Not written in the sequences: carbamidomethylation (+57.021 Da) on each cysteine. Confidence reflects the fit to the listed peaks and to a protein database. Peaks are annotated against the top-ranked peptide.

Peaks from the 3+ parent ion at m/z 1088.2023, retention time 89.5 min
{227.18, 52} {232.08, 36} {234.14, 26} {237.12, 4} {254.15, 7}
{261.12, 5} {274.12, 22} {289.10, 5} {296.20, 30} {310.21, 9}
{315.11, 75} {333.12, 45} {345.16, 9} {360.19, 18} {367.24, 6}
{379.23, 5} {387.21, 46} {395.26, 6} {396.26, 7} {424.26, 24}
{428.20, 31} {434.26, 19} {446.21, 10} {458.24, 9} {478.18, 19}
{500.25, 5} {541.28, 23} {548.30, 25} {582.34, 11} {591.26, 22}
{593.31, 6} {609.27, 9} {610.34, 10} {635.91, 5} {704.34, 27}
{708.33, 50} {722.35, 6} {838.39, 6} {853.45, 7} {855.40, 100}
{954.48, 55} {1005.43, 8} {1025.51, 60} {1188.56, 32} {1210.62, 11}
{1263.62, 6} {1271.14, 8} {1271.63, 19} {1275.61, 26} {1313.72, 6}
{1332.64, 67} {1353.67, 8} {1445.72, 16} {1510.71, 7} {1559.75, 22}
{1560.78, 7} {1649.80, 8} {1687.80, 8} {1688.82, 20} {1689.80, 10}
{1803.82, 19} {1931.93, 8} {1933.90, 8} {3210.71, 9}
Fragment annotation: 234.14 y2 +SK, 434.26 y4 +SL, 548.30 y5 +N, 708.33 y6 +C, 855.40 y7 +F, 954.48 y8 +V, 1025.51 y9 +A, 1188.56 y10 +Y, 1275.61 y11 +S, 1332.64 y12 +G, 1445.72 y13 +L, 1559.75 y14 +N, 1803.82 y16 +DE, 1931.93 y17 +K, 1271.14 y22(2+), 227.18 b2 +IL, 387.21 b3 +C, 458.24 b4 +A, 722.35 b6 +TY, 838.39 y7-NH3, 541.28 b5-H2O, 704.34 b6-H2O, 232.08 int(CA), 261.12 int(YP), 274.12 int(LC), 310.21 int(PVL), 315.11 int(CAT-H2O), 333.12 int(CAT), 345.16 int(LCA), 360.19 int(YPV), 424.26 int(PVLN), 446.21 int(LCAT), 1271.63 y22(2+) 13C
Possible peptides:
1. ILCATYPVLNWKDENLGSYAVFCNSLSK: high, 99%
Chemical formula: C147H224N36O44S2
Calculated mass: 3261.5839 Da
Explained intensity: 76%
Protein: 2,3,4,5-tetrahydropyridine-2,6-dicarboxylate N-succinyltransferase (dapD, O25343)
Protein positions: 38-65
Taxon: Helicobacter pylori

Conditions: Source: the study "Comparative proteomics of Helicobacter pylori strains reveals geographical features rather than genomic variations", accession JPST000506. Sample conditions: organism: Helicobacter pylori. The digesting enzyme was trypsin.